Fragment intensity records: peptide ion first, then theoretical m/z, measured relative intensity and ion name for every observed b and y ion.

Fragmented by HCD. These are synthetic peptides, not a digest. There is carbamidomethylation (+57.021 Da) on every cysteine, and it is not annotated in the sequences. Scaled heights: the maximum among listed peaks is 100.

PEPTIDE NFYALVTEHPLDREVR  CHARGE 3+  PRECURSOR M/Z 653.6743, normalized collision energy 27
175.119 / 10 "y1"
262.119 / 22 "b2"
274.187 / 10 "y2"
425.182 / 21 "b3"
442.751 / 2 "y7++"
496.219 / 6 "b4"
511.281 / 11 "y8++"
559.331 / 6 "y4"
575.802 / 5 "y9++"
609.303 / 2 "b5"
626.326 / 27 "y10++"
675.860 / 32 "y11++"
732.402 / 36 "y12++"
767.920 / 76 "y13++"
849.452 / 100 "y14++"
922.986 / 3 "y15++"

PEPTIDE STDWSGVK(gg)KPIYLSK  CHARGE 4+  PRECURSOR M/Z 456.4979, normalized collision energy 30
147.113 / 36 "y1"
189.087 / 31 "b2"
234.145 / 28 "y2"
304.114 / 4 "b3"
347.229 / 14 "y3"
360.718 / 8 "y6++"
424.766 / 4 "y7++"
507.293 / 3 "y12+++"
510.292 / 24 "y4"
545.835 / 38 "y8++"
552.278 / 7 "b9++"
559.626 / 3 "b14+++"
595.369 / 19 "y9++"
623.880 / 44 "y10++"
667.396 / 100 "y11++"
720.429 / 40 "y6"
760.435 / 22 "y12++"
817.949 / 4 "y13++"
848.524 / 13 "y7"
1090.662 / 3 "y8"

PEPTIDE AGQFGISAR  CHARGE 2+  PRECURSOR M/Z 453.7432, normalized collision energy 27
129.066 / 17 "b2"
175.119 / 5 "y1"
246.156 / 5 "y2"
257.124 / 44 "b3"
325.685 / 3 "y6++"
333.188 / 42 "y3"
389.714 / 4 "y7++"
404.193 / 6 "b4"
446.272 / 15 "y4"
461.214 / 2 "b5"
503.294 / 100 "y5"
650.362 / 91 "y6"
778.421 / 4 "y7"
835.442 / 4 "y8"

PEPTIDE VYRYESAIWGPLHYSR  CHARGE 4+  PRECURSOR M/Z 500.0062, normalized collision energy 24
263.139 / 1 "b2"
281.640 / 2 "y4++"
339.175 / 8 "y8+++"
356.177 / 3 "b5++"
376.870 / 8 "y9+++"
386.709 / 11 "y6++"
399.693 / 2 "b6++"
415.219 / 35 "y7++"
425.214 / 4 "y3"
435.211 / 7 "b7++"
491.753 / 4 "b8++"
508.259 / 100 "y8++"
562.273 / 5 "y4"
564.801 / 21 "y9++"
578.962 / 13 "y14+++"
579.291 / 10 "b14+++"
584.793 / 2 "b9++"
600.320 / 5 "y10++"
633.316 / 26 "y15+++"
643.836 / 7 "y11++"
675.357 / 4 "y5"
711.346 / 4 "b5"
772.410 / 4 "y6"
798.378 / 5 "b6"
829.432 / 6 "y7"
869.415 / 34 "b7"
982.499 / 10 "b8"
1015.511 / 1 "y8"

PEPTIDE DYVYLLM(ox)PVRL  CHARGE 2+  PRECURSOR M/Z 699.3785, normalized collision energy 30
132.102 / 15 "y1"
279.098 / 100 "b2"
288.203 / 11 "y2"
316.183 / 68 "y5++"
372.725 / 6 "y6++"
378.166 / 64 "b3"
429.267 / 10 "y7++"
484.324 / 59 "y4"
541.229 / 12 "b4"
631.360 / 44 "y5"
654.313 / 11 "b5"
744.444 / 62 "y6"
767.397 / 6 "b6"
857.528 / 38 "y7"
1020.591 / 63 "y8"
1119.659 / 11 "y9"
1266.655 / 4 "b10"

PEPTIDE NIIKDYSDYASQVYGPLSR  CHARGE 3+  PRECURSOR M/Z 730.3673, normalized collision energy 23
175.119 / 2 "y1"
228.134 / 12 "b2"
236.648 / 1 "y4++"
262.151 / 2 "y2"
341.218 / 5 "b3"
346.690 / 2 "y6++"
396.224 / 1 "y7++"
460.253 / 3 "y8++"
472.288 / 14 "y4"
475.235 / 1 "b8++"
503.769 / 4 "y9++"
529.309 / 43 "y5"
556.767 / 13 "b9++"
592.285 / 21 "b10++"
635.801 / 11 "b11++"
692.373 / 100 "y6"
699.830 / 15 "b12++"
747.404 / 2 "b6"
749.365 / 24 "b13++"
791.441 / 28 "y7"
830.896 / 3 "b14++"
834.436 / 1 "b7"
859.407 / 1 "b15++"
919.500 / 8 "y8"
949.463 / 11 "b8"
981.484 / 3 "y17++"
1006.532 / 9 "y9"
1077.569 / 1 "y10"
1112.526 / 8 "b9"
1183.563 / 12 "b10"
1270.595 / 5 "b11"
1398.654 / 5 "b12"
1497.722 / 1 "b13"

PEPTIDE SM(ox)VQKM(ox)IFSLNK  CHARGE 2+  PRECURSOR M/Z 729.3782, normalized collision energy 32
147.113 / 70 "y1"
235.075 / 100 "b2"
261.156 / 72 "y2"
334.143 / 30 "b3"
374.240 / 21 "y3"
425.712 / 9 "b7++"
461.272 / 32 "y4"
462.202 / 13 "b4"
498.781 / 9 "y8++"
542.762 / 17 "b9++"
590.297 / 13 "b5"
608.340 / 36 "y5"
612.344 / 17 "y10++"
721.424 / 26 "y6"
850.416 / 17 "b7"
868.460 / 19 "y7"
996.555 / 23 "y8"
1084.517 / 13 "b9"
1124.613 / 15 "y9"

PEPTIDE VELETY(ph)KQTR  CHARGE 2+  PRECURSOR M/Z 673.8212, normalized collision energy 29
175.119 / 3 "y1"
229.118 / 44 "b2"
276.167 / 6 "y2"
342.202 / 11 "b3"
404.225 / 4 "y3"
438.702 / 11 "y6++"
471.245 / 4 "b4"
503.224 / 18 "y7++"
532.320 / 9 "y4"
559.766 / 100 "y8++"
624.287 / 30 "y9++"
775.350 / 15 "y5"
876.398 / 42 "y6"
1005.440 / 22 "y7"
1071.476 / 1 "b8"
1118.524 / 35 "y8"
1172.523 / 1 "b9"

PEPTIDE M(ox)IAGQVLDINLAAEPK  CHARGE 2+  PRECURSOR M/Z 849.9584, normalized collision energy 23
147.113 / 9 "y1"
244.166 / 50 "y2"
261.127 / 71 "b2"
332.164 / 70 "b3"
373.208 / 19 "y3"
389.185 / 10 "b4"
444.245 / 18 "y4"
515.282 / 15 "y5"
517.244 / 31 "b5"
616.312 / 42 "b6"
628.366 / 9 "y6"
719.899 / 9 "y14++"
729.396 / 15 "b7"
742.409 / 29 "y7"
844.423 / 14 "b8"
855.493 / 19 "y8"
957.507 / 15 "b9"
970.520 / 64 "y9"
1083.604 / 100 "y10"
1182.673 / 60 "y11"
1184.634 / 7 "b11"
1310.731 / 10 "y12"
1326.709 / 9 "b13"
1367.753 / 61 "y13"
1438.790 / 37 "y14"
1455.751 / 11 "b14"

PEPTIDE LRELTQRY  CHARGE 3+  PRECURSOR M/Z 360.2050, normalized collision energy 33
182.081 / 21 "y1"
200.121 / 9 "b3++"
270.192 / 46 "b2"
307.187 / 3 "b5++"
338.182 / 29 "y2"
399.235 / 98 "b3"
466.241 / 100 "y3"
483.262 / 15 "y7++"
512.319 / 37 "b4"
567.289 / 53 "y4"
613.367 / 2 "b5"

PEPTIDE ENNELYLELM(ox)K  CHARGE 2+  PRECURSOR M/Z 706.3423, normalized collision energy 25
147.113 / 10 "y1"
244.093 / 29 "b2"
294.148 / 19 "y2"
358.136 / 11 "b3"
407.232 / 26 "y3"
487.178 / 17 "b4"
536.275 / 46 "y4"
584.800 / 3 "y9++"
600.262 / 7 "b5"
641.821 / 1 "y10++"
649.359 / 62 "y5"
763.326 / 4 "b6"
812.422 / 100 "y6"
876.410 / 2 "b7"
925.506 / 51 "y7"
1005.452 / 2 "b8"
1054.549 / 13 "y8"
1168.592 / 16 "y9"

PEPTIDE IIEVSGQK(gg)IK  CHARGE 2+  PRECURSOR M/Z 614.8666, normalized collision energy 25
147.113 / 6 "y1"
227.175 / 47 "b2"
260.197 / 4 "y2"
356.218 / 36 "b3"
387.727 / 2 "y6++"
437.261 / 3 "y7++"
455.286 / 8 "b4"
501.783 / 16 "y8++"
502.335 / 3 "y3"
542.318 / 3 "b5"
558.325 / 14 "y9++"
630.393 / 4 "y4"
687.415 / 25 "y5"
727.398 / 3 "b7"
774.447 / 64 "y6"
873.515 / 44 "y7"
969.536 / 3 "b8"
1002.558 / 100 "y8"
1082.620 / 6 "b9"
1115.642 / 6 "y9"